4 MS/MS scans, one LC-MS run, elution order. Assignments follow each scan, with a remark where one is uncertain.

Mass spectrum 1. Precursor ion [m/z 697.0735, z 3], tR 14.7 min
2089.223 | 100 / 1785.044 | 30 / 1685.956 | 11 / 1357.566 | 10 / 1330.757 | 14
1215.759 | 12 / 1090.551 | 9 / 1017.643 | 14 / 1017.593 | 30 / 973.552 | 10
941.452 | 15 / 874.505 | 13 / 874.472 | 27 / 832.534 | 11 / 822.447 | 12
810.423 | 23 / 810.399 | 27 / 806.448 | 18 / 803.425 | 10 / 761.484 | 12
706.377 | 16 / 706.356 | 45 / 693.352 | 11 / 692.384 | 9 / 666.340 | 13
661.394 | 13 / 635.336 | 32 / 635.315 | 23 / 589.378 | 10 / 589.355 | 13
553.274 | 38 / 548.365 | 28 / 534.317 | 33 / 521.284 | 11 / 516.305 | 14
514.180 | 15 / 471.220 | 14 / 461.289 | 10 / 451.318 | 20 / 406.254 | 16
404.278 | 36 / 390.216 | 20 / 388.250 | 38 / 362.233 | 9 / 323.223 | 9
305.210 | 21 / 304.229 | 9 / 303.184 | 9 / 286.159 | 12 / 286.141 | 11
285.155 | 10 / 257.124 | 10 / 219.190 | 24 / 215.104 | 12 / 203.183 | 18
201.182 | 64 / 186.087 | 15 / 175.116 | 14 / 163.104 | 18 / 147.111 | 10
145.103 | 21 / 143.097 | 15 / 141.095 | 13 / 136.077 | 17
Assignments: 451.318 y1; 548.365 y2; 761.484 y4; 832.534 y5; 1017.593 y7; 1215.759 y9; 1330.757 y10; 1685.956 y14; 404.278 b1; 589.355 b3; 874.505 b6; 973.552 b7; 806.448 y13-NH3^2+; 2089.223 p; 305.210 whole tag
Sequence: [iTRAQ8plex]-VGQAVDVVGQAGRPK[iTRAQ8plex]
How sure: 99%

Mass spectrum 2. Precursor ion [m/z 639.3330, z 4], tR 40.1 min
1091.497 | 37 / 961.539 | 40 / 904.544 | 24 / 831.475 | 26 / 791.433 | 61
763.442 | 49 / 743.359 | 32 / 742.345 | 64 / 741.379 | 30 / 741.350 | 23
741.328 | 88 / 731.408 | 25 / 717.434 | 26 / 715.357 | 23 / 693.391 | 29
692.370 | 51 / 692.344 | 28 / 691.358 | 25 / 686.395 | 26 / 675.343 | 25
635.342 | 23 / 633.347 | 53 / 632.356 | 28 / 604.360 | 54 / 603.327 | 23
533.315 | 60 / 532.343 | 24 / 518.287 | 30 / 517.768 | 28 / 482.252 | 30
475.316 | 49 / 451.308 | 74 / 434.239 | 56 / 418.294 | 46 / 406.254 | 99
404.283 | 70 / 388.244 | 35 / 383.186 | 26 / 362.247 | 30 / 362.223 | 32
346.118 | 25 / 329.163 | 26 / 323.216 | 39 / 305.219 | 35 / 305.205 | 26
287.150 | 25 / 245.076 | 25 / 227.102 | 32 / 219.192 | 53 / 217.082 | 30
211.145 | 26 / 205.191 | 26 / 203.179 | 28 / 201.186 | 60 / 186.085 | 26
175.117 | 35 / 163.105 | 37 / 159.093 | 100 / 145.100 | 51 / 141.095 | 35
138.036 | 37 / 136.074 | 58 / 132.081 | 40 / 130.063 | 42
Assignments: 175.117 y1; 675.343 y6; 686.395 b3; 482.252 b5^2+; 517.768 b6^2+; 329.163 y6-H2O^2+; 136.074 immonium Y; 159.093 immonium W
Sequence: [iTRAQ8plex]-MHLYNAWLPPPLAAQTAAER
How sure: 65%
Next best: [iTRAQ8plex]-LGEIGDQRASATNHETHTRR as its M+1 isotope (15%)
More than one peptide fits the precursor and some of the fragments.

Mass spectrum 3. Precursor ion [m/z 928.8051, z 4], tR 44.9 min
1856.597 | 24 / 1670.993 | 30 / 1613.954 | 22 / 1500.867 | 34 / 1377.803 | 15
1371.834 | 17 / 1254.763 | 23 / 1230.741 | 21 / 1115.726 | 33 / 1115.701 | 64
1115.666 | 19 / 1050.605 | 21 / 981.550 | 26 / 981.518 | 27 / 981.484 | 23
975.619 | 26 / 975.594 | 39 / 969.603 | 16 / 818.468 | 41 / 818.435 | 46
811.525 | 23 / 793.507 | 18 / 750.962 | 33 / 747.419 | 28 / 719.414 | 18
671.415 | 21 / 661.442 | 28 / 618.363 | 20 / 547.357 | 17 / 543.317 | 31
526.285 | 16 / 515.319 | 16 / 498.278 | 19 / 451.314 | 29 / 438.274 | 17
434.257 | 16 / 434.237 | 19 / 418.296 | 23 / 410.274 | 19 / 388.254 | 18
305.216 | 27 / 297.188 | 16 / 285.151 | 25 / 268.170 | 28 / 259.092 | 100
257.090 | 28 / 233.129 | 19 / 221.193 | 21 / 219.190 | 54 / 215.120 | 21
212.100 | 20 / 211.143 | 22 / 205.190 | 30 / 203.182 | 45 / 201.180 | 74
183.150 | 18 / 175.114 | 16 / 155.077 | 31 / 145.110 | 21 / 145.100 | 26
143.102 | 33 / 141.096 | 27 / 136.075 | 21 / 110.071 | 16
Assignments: 451.314 y1; 661.442 y3; 1115.726 y7; 1230.741 y8; 1377.803 y9; 543.317 b2; 975.619 b3; 1371.834 b7; 1500.867 b8; 750.962 b8^2+; 1613.954 b9; 1670.993 b10; 969.603 b13^2+; 1254.763 b6-H2O; 515.319 a2; 1856.597 p^2+; 212.100 int GPG; 285.151 int LGN; 526.285 int PLSVE; 110.071 immonium H
Sequence: [iTRAQ8plex]-THK[iTRAQ8plex]PLSVELGPGILGNIFDGIQRPLK[iTRAQ8plex]
How sure: 90%

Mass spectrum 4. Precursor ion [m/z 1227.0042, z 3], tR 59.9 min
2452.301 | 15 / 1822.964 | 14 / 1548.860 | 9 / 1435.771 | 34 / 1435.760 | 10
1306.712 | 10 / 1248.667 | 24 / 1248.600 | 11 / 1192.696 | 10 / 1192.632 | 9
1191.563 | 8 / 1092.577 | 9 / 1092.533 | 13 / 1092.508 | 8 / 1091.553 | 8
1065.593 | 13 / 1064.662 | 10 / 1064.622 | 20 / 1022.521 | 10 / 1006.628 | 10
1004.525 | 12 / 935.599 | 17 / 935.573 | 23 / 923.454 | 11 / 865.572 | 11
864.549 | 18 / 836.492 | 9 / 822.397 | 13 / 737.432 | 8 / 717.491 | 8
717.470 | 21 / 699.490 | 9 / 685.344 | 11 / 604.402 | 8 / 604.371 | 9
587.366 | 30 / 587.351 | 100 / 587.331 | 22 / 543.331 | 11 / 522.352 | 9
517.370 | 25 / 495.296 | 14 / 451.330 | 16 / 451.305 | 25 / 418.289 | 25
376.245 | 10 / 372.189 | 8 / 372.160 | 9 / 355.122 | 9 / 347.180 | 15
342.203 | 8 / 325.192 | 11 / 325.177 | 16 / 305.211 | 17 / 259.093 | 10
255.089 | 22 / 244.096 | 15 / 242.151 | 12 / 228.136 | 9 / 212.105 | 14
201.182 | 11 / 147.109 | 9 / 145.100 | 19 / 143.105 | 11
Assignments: 587.351 y5; 1092.533 y10; 418.289 b1; 517.370 b2; 604.402 b3; 717.491 b4; 864.549 b5; 935.599 b6; 1064.622 b7; 1192.696 b8; 1306.712 b9; 1435.771 b10; 1548.860 b11; 685.344 y6-NH3; 212.105 int PGG; 228.136 int GGL; 495.296 int PGGLIG; 305.211 whole tag
Sequence: [iTRAQ8plex]-IVSLFAEQNELQFAVPGGLIGVGTTMDPTLTR
How sure: 90%

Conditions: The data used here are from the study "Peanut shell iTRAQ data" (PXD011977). The analysed material came from Arachis hypogaea. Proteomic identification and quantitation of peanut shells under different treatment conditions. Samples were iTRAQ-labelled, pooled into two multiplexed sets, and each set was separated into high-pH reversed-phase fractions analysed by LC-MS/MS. Experimental condition: run type: fraction series; material: shell; extract: high-pH reversed-phase peptide fraction; itraq channels: mixed treatment conditions. Peptides were generated by digestion with trypsin. For these measurements the instrument was TripleTOF 5600.